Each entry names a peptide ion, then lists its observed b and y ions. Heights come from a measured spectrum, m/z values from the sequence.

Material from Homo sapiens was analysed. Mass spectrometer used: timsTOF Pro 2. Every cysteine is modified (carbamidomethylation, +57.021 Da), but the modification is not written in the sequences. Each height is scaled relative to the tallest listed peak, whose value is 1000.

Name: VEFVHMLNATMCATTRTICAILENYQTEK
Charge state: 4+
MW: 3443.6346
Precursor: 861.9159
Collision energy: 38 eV
# m/z	I(rel)	annotation
229.118	365	b2
276.155	441	y2
376.187	356	b3
377.203	360	y3
475.255	315	b4
505.262	329	y4
512.751	1000	y8++
521.263	293	b9++
569.293	392	y9++
571.787	658	b10++
668.325	257	y5
684.827	599	y11++
782.368	590	y6
856.439	306	b7
911.411	450	y7
920.467	572	y15++
931.939	437	b16++
970.482	293	b8
970.991	450	y16++
982.463	410	b17++
1006.510	342	y17++
1024.495	441	y8
1039.005	347	b18++
1041.519	266	b9
1086.525	374	y18++
1119.020	374	b19++
1137.579	252	y9
1142.566	234	b10
1152.045	315	y19++
1154.539	869	b20++
1202.569	302	y20++
1208.616	410	y10
1211.081	306	b21++
1267.623	356	b22++
1273.607	176	b11
1295.109	500	y22++
1368.646	401	y11
1389.166	162	b24++
1433.637	329	b12
1504.675	464	b13
END

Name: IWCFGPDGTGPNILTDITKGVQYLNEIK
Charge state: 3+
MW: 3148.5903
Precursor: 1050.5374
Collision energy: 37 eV
# m/z	I(rel)	annotation
389.239	825	y3
460.201	624	b3
596.340	1000	y10++
607.270	708	b4
664.291	123	b5
907.488	624	y7
1058.586	636	y19++
1063.578	448	y9
1137.621	708	y21++
1186.091	416	b22++
1243.661	539	y23++
1272.171	351	y24++
1345.705	844	y25++
1425.721	422	y26++
END

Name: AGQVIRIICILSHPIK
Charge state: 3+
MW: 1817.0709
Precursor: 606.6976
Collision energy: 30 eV
# m/z	I(rel)	annotation
257.124	208	b3
313.193	167	b6++
347.716	153	y6++
356.193	128	b4
357.250	477	y3
369.735	277	b7++
404.258	136	y7++
426.277	170	b8++
469.277	101	b5
484.273	208	y8++
494.309	165	y4
506.292	193	b9++
540.815	217	y9++
562.834	400	b10++
581.341	532	y5
619.376	102	b11++
625.378	170	b6
675.408	297	y11++
694.425	283	y6
731.422	164	b13++
731.950	1000	y12++
738.462	401	b7
779.948	140	b14++
781.484	832	y13++
807.509	635	y7
836.490	99	b15++
845.513	215	y14++
851.546	215	b8
874.024	400	y15++
967.539	231	y8
1011.577	137	b9
1080.623	77	y9
1124.661	71	b10
1193.708	38	y10
1237.745	56	b11
1324.777	97	b12
1461.836	64	b13
END

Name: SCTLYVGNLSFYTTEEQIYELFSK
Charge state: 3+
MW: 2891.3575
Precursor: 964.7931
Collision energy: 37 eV
# m/z	I(rel)	annotation
349.118	756	b3
381.213	476	y3
462.202	537	b4
494.297	226	y4
578.798	671	y9++
623.340	744	y5
625.265	591	b5
693.843	567	y11++
724.333	683	b6
744.367	445	y12++
786.403	537	y6
825.898	762	y13++
895.398	427	b8
899.487	738	y7
942.949	567	y15++
1008.482	634	b9
1027.546	439	y8
1056.512	390	y17++
1085.023	415	y18++
1095.514	555	b10
1134.557	1000	y19++
1156.589	756	y9
1216.089	744	y20++
1242.582	317	b11
1272.631	567	y21++
1285.631	360	y10
1386.679	323	y11
1405.646	177	b12
1487.726	189	y12
END

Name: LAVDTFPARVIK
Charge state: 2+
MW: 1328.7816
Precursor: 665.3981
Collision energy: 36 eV
# m/z	I(rel)	annotation
284.197	203	b3
399.224	345	b4
500.271	239	b5
586.404	292	y5
647.340	216	b6
683.456	907	y6
744.393	159	b7
815.430	199	b8
830.525	425	y7
931.572	1000	y8
971.531	252	b9
1046.599	375	y9
1070.599	339	b10
1145.668	392	y10
1183.683	206	b11
1216.705	249	y11
END

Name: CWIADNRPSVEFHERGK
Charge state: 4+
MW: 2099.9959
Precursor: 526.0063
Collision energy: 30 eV
# m/z	I(rel)	annotation
313.672	722	y5++
347.117	444	b2
360.235	611	y3
387.206	596	y6++
451.728	449	y7++
460.201	323	b3
489.278	651	y4
531.238	106	b4
544.778	808	y9++
593.304	773	y10++
600.285	197	b10++
626.337	470	y5
646.265	333	b5
664.806	369	b11++
671.355	712	y11++
728.376	550	y12++
773.405	308	y6
785.890	465	y13++
821.408	1000	y14++
877.950	414	y15++
902.448	500	y7
1001.516	429	y8
1013.462	439	b8
1185.601	167	y10
1199.563	369	b10
END

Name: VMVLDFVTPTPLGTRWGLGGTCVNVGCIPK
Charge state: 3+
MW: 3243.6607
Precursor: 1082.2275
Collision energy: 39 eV
# m/z	I(rel)	annotation
231.116	491	b2
330.185	386	b3
443.269	281	b4
443.744	189	y8++
558.296	395	b5
705.364	838	b6
787.413	219	y7
804.432	281	b7
886.482	154	y8
887.448	399	y16++
905.480	478	b8
907.487	246	b16++
966.483	579	y18++
992.540	215	b18++
1046.512	224	y9
1049.561	338	b20++
1071.551	312	y20++
1170.601	1000	y22++
1180.100	324	b22++
1221.125	504	y23++
1229.635	320	b23++
1270.659	417	y24++
1313.717	241	b12
1336.190	320	b25++
1344.193	114	y25++
1374.687	224	y13
1401.707	303	y26++
1501.258	276	b28++
1627.888	96	b15
END

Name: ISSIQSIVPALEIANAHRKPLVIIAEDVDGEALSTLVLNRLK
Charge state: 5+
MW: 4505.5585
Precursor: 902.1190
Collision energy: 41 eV
# m/z	I(rel)	annotation
201.123	387	b2
260.197	208	y2
288.155	683	b3
371.750	148	y6++
401.239	724	b4
416.298	97	y3
428.292	72	y7++
478.816	281	y8++
522.332	195	y9++
529.298	1000	b5
530.341	195	y4
578.874	166	y10++
614.393	191	y11++
616.330	370	b6
643.425	365	y5
678.914	147	y12++
707.425	188	y13++
729.414	224	b7
742.493	244	y6
764.938	462	y14++
814.473	304	y15++
828.483	225	b8
855.577	309	y7
871.986	473	y16++
872.983	288	b17++
936.507	642	y17++
951.034	121	b18++
956.625	172	y8
972.026	727	y18++
996.572	94	b10
1015.081	101	b19++
1028.568	664	y19++
1043.657	166	y9
1063.608	109	b20++
1085.110	138	y20++
1109.656	63	b11
1120.150	136	b21++
1134.644	340	y21++
1156.741	82	y10
1169.684	176	b22++
1191.186	128	y22++
1226.226	135	b23++
1227.778	106	y11
1238.699	90	b12
1239.713	136	y23++
1282.768	136	b24++
1303.760	121	y24++
1356.821	48	y12
1413.842	70	y13
1440.321	77	b27++
1450.340	208	y26++
1528.869	39	y14
1575.880	67	b30++
1578.399	36	y29++
1627.938	78	y15
END